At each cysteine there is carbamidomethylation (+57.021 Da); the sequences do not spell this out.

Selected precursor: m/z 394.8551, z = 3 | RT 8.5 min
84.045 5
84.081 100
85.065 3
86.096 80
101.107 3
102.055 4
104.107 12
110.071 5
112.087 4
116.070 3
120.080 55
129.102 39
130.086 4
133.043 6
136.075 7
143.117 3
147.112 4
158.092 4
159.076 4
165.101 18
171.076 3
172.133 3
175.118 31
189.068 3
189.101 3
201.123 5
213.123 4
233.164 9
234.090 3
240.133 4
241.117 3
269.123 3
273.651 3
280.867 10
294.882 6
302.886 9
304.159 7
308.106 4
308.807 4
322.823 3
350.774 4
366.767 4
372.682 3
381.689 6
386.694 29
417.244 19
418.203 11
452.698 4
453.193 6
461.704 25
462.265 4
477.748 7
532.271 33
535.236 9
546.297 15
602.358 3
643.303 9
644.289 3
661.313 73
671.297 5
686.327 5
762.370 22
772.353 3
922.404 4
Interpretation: LFCTDKNER
ID confidence: 99%
Chemical formula: C49H79N15O17S
Monoisotopic mass: 1181.5499 Da
Mass error: -5.4 ppm
Explained intensity: 54%
Cleavages seen: 7 of 8
Protein's organism: Mus musculus
Fragment ions: immonium E-H2O (84.05) | immonium K-NH3 (84.08) | immonium L/I (86.10) | immonium K (101.11) | immonium E (102.06) | immonium R-NH3 (112.09) | immonium F (120.08) | immonium C(cam) (133.04) | y1-NH3 (158.09) | y1 (175.12) | a2 (233.16) | y4^2 (273.65) | y2 (304.16) | int(FC) (308.11) | y6-H2O^2 (372.68) | y6^2 (381.69) | y3 (418.20) | y7-H2O^2 (452.70) | y7-NH3^2 (453.19) | y7^2 (461.70) | y8^2 (535.24) | y4 (546.30) | y5-NH3 (644.29) | y6 (762.37) | y7 (922.40)

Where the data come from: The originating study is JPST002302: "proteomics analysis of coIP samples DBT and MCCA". Material from Mus musculus was analysed. The sample: genotype: wild type; treatment: anti-DBT antibody pull-down. Enzyme: trypsin. Which instrument and fragmentation? Q Exactive and HCD.